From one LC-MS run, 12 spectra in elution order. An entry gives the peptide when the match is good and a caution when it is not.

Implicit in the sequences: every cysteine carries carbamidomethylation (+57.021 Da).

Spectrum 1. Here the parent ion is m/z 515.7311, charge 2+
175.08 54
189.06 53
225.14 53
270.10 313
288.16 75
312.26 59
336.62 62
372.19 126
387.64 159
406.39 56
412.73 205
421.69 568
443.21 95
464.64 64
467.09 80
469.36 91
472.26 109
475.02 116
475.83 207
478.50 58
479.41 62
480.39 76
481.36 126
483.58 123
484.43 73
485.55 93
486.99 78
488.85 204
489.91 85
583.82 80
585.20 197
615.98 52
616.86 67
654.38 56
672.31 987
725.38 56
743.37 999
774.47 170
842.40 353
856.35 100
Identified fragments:
m/z 175.08: y1+
m/z 189.06: b2+
m/z 270.10: b3-H2O+
m/z 288.16: b3+
m/z 312.26: y2+
m/z 336.62: y5++
m/z 372.19: y6++
m/z 412.73: y7-H2O++
m/z 421.69: y7++
m/z 443.21: y3+
m/z 472.26: y8++
m/z 654.38: y5-H2O+
m/z 672.31: y5+
m/z 725.38: y6-H2O+
m/z 743.37: y6+
m/z 842.40: y7+
m/z 856.35: b8+
Interpretation: STVAS[Dehydrated]CMHR
Assignment confidence: 85%
Not ruled out: anything else (prob. 15%)

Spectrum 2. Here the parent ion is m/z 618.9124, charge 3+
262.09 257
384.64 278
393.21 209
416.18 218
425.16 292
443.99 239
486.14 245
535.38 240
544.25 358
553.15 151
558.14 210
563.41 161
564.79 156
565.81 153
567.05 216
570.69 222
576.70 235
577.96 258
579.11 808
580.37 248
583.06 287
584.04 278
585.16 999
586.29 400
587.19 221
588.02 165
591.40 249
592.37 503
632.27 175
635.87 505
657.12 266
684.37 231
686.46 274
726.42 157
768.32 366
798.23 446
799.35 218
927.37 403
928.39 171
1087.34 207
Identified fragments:
m/z 262.09: y2+
m/z 384.64: b7++
m/z 425.16: y3+
m/z 486.14: b4+
m/z 535.38: y8-H2O++
m/z 544.25: y8++
m/z 585.16: y4+
m/z 635.87: b11++
m/z 684.37: y5+
m/z 768.32: b7+
m/z 798.23: y6+
m/z 799.35: y6+ 13C
m/z 927.37: y7+
m/z 1087.34: y8+
Interpretation: CNT[Dehydrated]QQPGCENVCYDK
Assignment confidence: 55%
Not ruled out: CNTQQPGCE[Dehydrated]NVCYDK (prob. 5%); anything else (prob. 40%)
Localization is not certain.

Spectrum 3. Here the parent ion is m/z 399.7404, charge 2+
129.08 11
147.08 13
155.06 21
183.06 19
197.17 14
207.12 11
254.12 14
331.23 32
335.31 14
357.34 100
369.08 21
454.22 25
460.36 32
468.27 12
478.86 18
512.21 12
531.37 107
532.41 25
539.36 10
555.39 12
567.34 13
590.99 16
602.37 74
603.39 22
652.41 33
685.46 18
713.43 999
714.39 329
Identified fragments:
m/z 331.23: y3+
m/z 460.36: y4+
m/z 468.27: b5+
m/z 531.37: y5+
m/z 532.41: y5+ 13C
m/z 539.36: b6+
m/z 602.37: y6+
m/z 603.39: y6+ 13C
m/z 652.41: b7+
Interpretation: IT[Dehydrated]AAEALK
Assignment confidence: 40%
Not ruled out: anything else (prob. 60%)

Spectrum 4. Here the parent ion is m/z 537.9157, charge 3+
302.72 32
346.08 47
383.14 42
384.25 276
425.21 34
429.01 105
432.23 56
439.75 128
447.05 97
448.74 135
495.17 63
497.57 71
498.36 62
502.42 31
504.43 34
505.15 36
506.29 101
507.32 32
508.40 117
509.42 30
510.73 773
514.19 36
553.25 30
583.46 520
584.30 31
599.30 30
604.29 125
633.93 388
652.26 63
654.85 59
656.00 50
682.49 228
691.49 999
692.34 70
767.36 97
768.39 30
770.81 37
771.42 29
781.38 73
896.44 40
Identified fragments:
m/z 302.72: y5++
m/z 346.08: b3+
m/z 384.25: y6++
m/z 432.23: y3+
m/z 439.75: y7-H2O++
m/z 447.05: b4+
m/z 448.74: y7++
m/z 583.46: y10++
m/z 599.30: b6-H2O+
m/z 604.29: y5+
m/z 633.93: y11++
m/z 654.85: b12++
m/z 682.49: y12-H2O++
m/z 691.49: y12++
m/z 767.36: y6+
m/z 768.39: y6+ 13C
m/z 896.44: y7+
Interpretation: [Formyl]-AMDTLGVEYGDKER
Assignment confidence: 80%
Not ruled out: anything else (prob. 20%)

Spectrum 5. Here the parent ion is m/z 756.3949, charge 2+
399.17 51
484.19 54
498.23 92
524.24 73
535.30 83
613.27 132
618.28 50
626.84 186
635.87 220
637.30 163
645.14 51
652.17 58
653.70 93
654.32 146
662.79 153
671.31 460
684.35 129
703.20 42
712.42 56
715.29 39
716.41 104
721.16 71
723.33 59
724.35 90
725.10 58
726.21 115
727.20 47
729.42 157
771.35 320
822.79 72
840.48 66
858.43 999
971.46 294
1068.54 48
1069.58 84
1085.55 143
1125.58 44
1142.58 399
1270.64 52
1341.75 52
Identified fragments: no assignments
Interpretation: not identified

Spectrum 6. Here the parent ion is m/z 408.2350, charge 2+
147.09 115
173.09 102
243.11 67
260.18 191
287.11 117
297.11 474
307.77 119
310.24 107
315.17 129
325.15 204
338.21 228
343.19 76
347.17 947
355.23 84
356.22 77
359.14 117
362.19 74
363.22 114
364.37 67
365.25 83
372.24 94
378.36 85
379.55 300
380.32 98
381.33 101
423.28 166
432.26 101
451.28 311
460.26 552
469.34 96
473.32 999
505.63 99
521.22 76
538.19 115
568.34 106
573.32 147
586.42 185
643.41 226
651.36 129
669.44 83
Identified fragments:
m/z 147.09: y1+
m/z 173.09: b2+
m/z 243.11: y2-NH3+
m/z 260.18: y2+
m/z 315.17: a4+
m/z 325.15: b4-H2O+
m/z 343.19: b4+
m/z 359.14: y3+
m/z 379.55: y7++
m/z 473.32: y4+
m/z 538.19: b6-H2O+
m/z 586.42: y5+
m/z 643.41: y6+
m/z 651.36: b7-H2O+
m/z 669.44: b7+
Interpretation: GN[Deamidated]GINVLK
Assignment confidence: 95%
Not ruled out: -

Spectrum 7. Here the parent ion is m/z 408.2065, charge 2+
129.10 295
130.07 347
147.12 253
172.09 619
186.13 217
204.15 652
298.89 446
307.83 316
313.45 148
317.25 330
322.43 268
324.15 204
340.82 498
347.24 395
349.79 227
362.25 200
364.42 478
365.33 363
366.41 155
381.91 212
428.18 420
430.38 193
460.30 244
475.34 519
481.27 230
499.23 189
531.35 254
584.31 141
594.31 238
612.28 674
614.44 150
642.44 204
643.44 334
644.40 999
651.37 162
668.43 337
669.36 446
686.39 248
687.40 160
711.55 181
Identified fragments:
m/z 129.10: y1-H2O+
m/z 147.12: y1+
m/z 186.13: y2-H2O+
m/z 204.15: y2+
m/z 317.25: y3+
m/z 428.18: b4+
m/z 475.34: y5+
m/z 481.27: b5-H2O+
m/z 499.23: b5+
m/z 584.31: a6+
m/z 594.31: b6-H2O+
m/z 612.28: b6+
m/z 651.37: b7-H2O+
m/z 669.36: b7+
Interpretation: GD[Dehydrated]WSALGK
Assignment confidence: 75%
Not ruled out: anything else (prob. 25%)

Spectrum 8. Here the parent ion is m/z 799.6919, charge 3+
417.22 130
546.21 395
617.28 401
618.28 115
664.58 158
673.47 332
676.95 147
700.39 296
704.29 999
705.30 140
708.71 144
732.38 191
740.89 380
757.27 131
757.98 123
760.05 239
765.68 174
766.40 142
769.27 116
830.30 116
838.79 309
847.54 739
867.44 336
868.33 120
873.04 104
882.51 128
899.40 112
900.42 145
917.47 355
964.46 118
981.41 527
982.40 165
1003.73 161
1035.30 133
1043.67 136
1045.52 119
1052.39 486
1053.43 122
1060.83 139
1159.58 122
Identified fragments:
m/z 417.22: y3+
m/z 546.21: y4+
m/z 617.28: y5+
m/z 618.28: y5+ 13C
m/z 673.47: b11++
m/z 676.95: y11++
m/z 704.29: y6+
m/z 705.30: y6+ 13C
m/z 708.71: b12++
m/z 740.89: y12++
m/z 757.27: b13-NH3++ or b13-H2O++
m/z 765.68: b13++
m/z 847.54: b14++
m/z 867.44: y7+
m/z 868.33: y7+ 13C
m/z 899.40: b8-H2O+
m/z 900.42: b8-NH3+
m/z 917.47: b8+
m/z 964.46: y8-NH3+
m/z 981.41: y8+
m/z 982.40: y8+ 13C
m/z 1003.73: y17++
m/z 1045.52: b9+
m/z 1052.39: y9+
m/z 1053.43: y9+ 13C
m/z 1060.83: y18++
m/z 1159.58: b10+
Interpretation: NYNKQASE[Dehydrated]QNWANYSAEQNR
Assignment confidence: 45%
Not ruled out: NYNKQAS[Dehydrated]EQNWANYSAEQNR (prob. 40%); anything else (prob. 15%)
Localization is not certain.

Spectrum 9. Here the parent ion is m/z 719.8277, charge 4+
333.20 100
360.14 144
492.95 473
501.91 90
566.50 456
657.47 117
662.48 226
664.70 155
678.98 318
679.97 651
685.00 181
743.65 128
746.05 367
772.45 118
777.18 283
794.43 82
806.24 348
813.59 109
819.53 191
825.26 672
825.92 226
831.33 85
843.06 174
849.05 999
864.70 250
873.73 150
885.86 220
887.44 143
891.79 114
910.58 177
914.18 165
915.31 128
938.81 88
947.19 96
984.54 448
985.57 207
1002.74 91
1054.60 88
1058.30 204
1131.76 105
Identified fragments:
m/z 333.20: b3+
m/z 492.95: y9++
m/z 566.50: y10++
m/z 657.47: y6+
m/z 685.00: b14-H2O++
m/z 743.65: y20+++
m/z 746.05: y13++
m/z 772.45: y7+
m/z 777.18: y21+++
m/z 806.24: y22+++
m/z 825.26: y23+++
m/z 831.33: b9-H2O+
m/z 849.05: y24+++
m/z 873.73: b17++
m/z 887.44: y8+
m/z 891.79: y25+++
m/z 910.58: y26+++
m/z 914.18: y16++
m/z 947.19: b18++
m/z 984.54: y9+
m/z 985.57: y9+ 13C
m/z 1058.30: y19++
m/z 1131.76: y10+
Interpretation: M[Oxidation]GQAGSTISNSHAQPFDFPDDS[Dehydrated]QNAKK
Assignment confidence: 50%
Not ruled out: M[Oxidation]GQAGSTISNSHAQPFDFPDD[Dehydrated]SQNAKK (prob. 20%); M[Oxidation]GQAGSTISNSHAQPFDFPD[Dehydrated]DSQNAKK (prob. 10%); anything else (prob. 20%)
Localization is not certain.

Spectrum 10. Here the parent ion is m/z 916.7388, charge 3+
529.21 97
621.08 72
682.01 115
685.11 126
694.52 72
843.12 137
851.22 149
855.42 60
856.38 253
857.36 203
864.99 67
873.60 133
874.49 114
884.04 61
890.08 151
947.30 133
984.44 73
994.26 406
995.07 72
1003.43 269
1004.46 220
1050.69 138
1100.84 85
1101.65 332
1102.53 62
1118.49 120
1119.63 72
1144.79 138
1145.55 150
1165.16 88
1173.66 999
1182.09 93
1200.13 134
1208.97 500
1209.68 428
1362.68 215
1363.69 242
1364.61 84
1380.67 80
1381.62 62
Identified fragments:
m/z 529.21: y5+
m/z 682.01: y12++
m/z 856.38: y8+
m/z 873.60: b17++
m/z 947.30: b18++
m/z 994.26: y18++
m/z 1003.43: y9+
m/z 1050.69: y19++
m/z 1100.84: y20++
m/z 1118.49: y10+
m/z 1119.63: y10+ 13C
m/z 1144.79: y21++ or b22++
m/z 1208.97: b23++ or y23++
m/z 1362.68: y12+
Interpretation: M[Oxidation]GQAGSTISNSHAQPFDFPDDS[Dehydrated]QNAK
Assignment confidence: 15%
Not ruled out: M[Oxidation]GQAGSTISNSHAQPFDFPDD[Dehydrated]SQNAK (prob. 10%); M[Oxidation]GQAGSTISNSHAQPFDFPD[Dehydrated]DSQNAK (prob. 10%); anything else (prob. 65%)
Localization is not certain.

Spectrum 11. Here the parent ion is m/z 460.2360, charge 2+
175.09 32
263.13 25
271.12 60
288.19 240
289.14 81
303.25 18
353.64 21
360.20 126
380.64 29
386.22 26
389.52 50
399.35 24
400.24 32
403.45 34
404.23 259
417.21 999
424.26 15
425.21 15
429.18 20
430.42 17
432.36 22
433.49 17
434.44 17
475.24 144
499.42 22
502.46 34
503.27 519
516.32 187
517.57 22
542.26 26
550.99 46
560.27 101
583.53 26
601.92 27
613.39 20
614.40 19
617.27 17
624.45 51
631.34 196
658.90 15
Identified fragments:
m/z 175.09: y1+
m/z 271.12: b2-H2O+
m/z 289.14: b2+
m/z 360.20: y3+
m/z 386.22: b3-H2O+
m/z 400.24: y4-NH3+
m/z 404.23: b3+
m/z 417.21: y4+
m/z 475.24: a4+
m/z 503.27: b4+
m/z 516.32: y5+
m/z 542.26: b5-H2O+
m/z 560.27: b5+
m/z 613.39: y6-H2O+
m/z 617.27: b6+
m/z 631.34: y6+
Interpretation: [Formyl]-LFDVGGQR
Assignment confidence: 90%
Not ruled out: -

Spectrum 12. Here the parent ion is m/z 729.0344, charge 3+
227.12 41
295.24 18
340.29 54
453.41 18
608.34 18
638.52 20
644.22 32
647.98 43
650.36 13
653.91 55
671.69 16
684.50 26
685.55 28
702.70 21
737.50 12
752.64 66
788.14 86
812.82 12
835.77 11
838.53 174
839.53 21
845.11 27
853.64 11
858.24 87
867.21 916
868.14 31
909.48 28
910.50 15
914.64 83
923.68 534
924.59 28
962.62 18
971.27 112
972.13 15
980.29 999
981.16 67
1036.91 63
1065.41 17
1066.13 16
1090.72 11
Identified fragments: no assignments
Interpretation: none found

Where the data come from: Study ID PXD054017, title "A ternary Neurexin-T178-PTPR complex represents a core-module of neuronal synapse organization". Species in the dataset: Mus musculus and Rattus norvegicus. The sample: material: brain membrane fraction; treatment: affinity purification with anti-TAFA1; method: Orbitrap Elite, CID top10. Cleavage enzyme: trypsin. Frag. method: CID. MS2 resolution: low (0.5 m/z tolerance).